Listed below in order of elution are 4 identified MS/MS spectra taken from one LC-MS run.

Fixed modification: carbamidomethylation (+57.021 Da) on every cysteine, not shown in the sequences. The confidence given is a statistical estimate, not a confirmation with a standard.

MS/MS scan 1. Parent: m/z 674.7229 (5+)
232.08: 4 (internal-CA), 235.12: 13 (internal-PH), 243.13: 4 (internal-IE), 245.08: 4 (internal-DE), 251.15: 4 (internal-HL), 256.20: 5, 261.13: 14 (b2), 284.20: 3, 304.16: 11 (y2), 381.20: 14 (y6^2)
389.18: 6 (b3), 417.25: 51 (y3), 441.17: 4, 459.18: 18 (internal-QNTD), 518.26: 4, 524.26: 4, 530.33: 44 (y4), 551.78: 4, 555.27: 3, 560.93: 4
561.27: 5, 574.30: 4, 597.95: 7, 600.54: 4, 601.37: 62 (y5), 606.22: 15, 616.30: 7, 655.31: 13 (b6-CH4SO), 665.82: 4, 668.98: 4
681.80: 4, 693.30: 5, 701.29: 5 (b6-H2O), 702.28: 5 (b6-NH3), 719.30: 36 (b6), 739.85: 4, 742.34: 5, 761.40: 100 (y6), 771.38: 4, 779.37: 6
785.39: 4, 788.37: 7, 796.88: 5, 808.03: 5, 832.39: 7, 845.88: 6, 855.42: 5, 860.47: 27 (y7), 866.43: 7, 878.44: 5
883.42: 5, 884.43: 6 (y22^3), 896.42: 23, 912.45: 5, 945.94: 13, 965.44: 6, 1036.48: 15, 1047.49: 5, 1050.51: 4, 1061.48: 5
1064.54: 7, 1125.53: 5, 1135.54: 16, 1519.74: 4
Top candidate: IM[+15.9949]QNTDPHSQEYVEHLKDEAQVCAIIER 90%
Observed mass: 3368.578 Da | Order not fixed by the main ion series: I1-M2, N4-D6, P7-Q21, E27-R28

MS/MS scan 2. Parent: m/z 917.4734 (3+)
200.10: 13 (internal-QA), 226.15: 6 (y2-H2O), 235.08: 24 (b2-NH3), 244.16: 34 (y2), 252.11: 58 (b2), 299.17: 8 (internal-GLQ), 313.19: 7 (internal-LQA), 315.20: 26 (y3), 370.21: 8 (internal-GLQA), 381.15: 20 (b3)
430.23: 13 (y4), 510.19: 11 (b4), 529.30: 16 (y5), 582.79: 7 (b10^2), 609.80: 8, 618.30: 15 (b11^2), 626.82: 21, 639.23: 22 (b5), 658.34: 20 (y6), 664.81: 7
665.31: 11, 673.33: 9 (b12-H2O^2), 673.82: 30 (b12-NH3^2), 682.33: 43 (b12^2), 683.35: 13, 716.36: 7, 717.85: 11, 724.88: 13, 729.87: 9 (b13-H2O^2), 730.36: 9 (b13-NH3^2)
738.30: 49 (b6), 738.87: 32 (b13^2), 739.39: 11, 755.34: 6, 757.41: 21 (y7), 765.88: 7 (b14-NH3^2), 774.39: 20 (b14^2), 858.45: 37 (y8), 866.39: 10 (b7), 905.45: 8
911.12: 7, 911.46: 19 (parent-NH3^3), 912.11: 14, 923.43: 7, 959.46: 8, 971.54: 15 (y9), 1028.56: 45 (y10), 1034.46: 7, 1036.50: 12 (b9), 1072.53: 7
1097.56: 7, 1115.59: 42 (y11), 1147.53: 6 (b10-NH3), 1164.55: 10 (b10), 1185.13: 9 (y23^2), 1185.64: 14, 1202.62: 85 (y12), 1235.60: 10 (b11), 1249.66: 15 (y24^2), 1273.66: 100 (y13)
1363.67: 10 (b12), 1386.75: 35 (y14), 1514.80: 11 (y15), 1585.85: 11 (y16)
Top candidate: NHEEEVKGLQAQIASSGLTVEVDAPK via the M+1 peak 90%
Observed mass: 2749.398 Da (M+1 peak) | Order not fixed by the main ion series: N1-H2, G8-L9, P25-K26

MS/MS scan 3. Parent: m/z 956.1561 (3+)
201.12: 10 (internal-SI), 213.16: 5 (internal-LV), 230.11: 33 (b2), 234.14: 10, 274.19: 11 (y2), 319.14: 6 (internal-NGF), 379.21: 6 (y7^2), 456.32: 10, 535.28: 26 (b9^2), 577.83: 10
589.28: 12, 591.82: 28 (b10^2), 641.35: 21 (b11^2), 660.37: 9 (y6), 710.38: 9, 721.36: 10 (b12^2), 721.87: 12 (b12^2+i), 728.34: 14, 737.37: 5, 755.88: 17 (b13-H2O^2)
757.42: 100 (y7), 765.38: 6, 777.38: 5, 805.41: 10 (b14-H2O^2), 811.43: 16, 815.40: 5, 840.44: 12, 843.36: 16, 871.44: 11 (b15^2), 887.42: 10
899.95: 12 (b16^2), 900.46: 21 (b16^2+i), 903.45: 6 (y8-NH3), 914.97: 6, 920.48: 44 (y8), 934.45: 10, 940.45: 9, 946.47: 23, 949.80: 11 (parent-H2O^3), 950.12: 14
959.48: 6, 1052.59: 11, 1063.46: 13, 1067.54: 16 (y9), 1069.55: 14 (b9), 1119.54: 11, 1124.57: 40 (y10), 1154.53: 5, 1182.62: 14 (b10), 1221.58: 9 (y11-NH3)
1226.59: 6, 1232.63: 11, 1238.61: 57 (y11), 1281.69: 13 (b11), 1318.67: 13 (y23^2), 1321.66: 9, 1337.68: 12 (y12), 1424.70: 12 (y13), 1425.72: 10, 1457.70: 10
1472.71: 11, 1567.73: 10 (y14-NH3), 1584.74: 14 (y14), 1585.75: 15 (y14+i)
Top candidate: TQPLQHHNLLVCSVNGFYPGSIEVR via the M+1 peak 90%
Observed mass: 2865.446 Da (M+1 peak) | Order not fixed by the main ion series: T1-Q2, P3-L9, G20-E23, V24-R25

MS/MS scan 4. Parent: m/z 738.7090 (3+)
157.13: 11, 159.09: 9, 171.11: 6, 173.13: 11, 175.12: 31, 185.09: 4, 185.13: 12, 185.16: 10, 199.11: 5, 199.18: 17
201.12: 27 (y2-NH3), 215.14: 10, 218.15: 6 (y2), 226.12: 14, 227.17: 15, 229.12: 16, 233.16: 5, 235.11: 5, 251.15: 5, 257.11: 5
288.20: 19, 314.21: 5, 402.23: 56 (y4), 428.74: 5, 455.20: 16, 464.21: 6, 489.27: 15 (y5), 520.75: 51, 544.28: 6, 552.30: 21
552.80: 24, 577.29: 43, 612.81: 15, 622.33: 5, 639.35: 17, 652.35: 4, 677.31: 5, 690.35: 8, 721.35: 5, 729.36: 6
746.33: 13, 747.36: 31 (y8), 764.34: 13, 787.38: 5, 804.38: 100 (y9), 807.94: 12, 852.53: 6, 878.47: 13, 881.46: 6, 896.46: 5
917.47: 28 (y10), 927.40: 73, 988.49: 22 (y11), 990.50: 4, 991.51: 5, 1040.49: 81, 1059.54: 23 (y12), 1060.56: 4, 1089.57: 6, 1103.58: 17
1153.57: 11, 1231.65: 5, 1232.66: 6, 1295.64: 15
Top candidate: [+42.0106]-M[+15.9949]RYVASYLLAALGGNSSPSAK 90%
Observed mass: 2213.105 Da | Order not fixed by the main ion series: M1-L9, G14-S16, P18-S19, A20-K21

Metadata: Taxonomy: Homo sapiens. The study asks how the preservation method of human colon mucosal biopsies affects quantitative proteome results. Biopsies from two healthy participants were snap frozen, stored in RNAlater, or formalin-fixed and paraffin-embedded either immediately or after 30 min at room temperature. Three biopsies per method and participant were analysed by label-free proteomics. Sample conditions: material: colon mucosal biopsy (sigmoid colon); clinical group: healthy; treatment: formalin-fixed paraffin-embedded; time: 0 min before stabilization; method: label-free nanoLC-MS/MS, Q Exactive Plus, positive HCD. Digest: trypsin. Fragmentation mode: HCD.